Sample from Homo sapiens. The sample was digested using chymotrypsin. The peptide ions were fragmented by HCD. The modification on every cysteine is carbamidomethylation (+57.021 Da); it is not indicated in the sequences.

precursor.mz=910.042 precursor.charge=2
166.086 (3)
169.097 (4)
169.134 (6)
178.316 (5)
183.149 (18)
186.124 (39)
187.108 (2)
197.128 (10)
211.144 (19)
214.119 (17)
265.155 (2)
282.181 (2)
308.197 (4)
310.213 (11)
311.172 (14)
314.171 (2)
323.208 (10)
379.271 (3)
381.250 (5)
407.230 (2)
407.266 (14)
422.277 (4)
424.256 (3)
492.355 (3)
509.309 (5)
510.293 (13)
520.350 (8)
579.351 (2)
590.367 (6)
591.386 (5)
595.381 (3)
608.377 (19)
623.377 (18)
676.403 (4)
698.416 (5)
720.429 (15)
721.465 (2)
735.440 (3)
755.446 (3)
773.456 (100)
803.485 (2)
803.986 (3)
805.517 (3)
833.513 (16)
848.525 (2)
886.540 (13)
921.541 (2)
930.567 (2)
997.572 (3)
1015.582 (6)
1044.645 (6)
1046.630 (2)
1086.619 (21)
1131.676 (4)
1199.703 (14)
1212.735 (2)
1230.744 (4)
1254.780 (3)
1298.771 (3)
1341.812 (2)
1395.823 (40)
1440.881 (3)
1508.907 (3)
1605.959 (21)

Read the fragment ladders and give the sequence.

Since the precursor at m/z 910.042 has charge 2+, its neutral mass is 1818.069 Da.

The y-ion series, read from the C-terminus, with a start of 19.018 (water plus a proton):
y1 166.086: +147.068 = F
y2 265.155: +99.069 = V
y(n) 579.351: +314.196 = a gap, left open
y(n) 676.403: +97.052 = P
y(n) 773.456: +97.053 = P
y(n) 886.540: +113.084 = L/I
y(n) 1015.582: +129.042 = E
y(n) 1086.619: +71.037 = A
y(n) 1199.703: +113.084 = L/I
y(n) 1298.771: +99.068 = V
y(n) 1395.823: +97.052 = P
y(n) 1508.907: +113.084 = L/I
y(n) 1605.959: +97.052 = P
Gap from the last y ion to MH+: 213.12 = maybe G + R, or N + V; order not shown

b ladder, starting at 1.007 for a proton, read from the N-terminus:
b2 214.119: +213.112 = maybe G + R, or N + V; order not shown
b3 311.172: +97.053 = P
b4 424.256: +113.084 = L/I
b(n) 1046.630: +622.374 = a gap, left open

From these steps alone: [213.112 Da]PLPVLAELPP[314.196 Da]VF. L is written for L/I.

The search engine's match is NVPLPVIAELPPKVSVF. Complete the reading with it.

- NV: calculated 213.111, observed 213.112
- KVS: calculated 314.195, observed 314.196
The peptide's calculated mass is 1818.066 Da.

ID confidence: 0.99
Ion assignments: y7 773.456 | y13 1395.823 | a2 186.124 | y10 1086.619 | y15 1605.959 | PPKVSV internal 608.377 | PL internal 211.144 | PL-CO internal 183.149 | PVIAEL internal 623.377 | b2 214.119 | b3 311.172 | VPLP internal 407.266 | y11 1199.703 | y8 886.540 | PVIAE internal 510.293 | VPL internal 310.213 | PPK internal 323.208 | VP internal 197.128 | PLPVI internal 520.350 | y9 1015.582 | VP-CO internal 169.134 | PLPVIA internal 591.386 | y13^2 698.416 | PVIA internal 381.250 | PPKVS internal 509.309 | y6 676.403 | VS-H2O internal 169.097 | PPKV internal 422.277 | PLP internal 308.197 | y14 1508.907 | y1 166.086 | y7-H2O 755.446 | y12 1298.771 | y9-H2O 997.572 | y15^2 iso1 803.986 | b4 424.256 | y15^2 803.485 | VS internal 187.108 | b4-NH3 407.230 | b10 1046.630 | y2 265.155 | IAE internal 314.171 | y5 579.351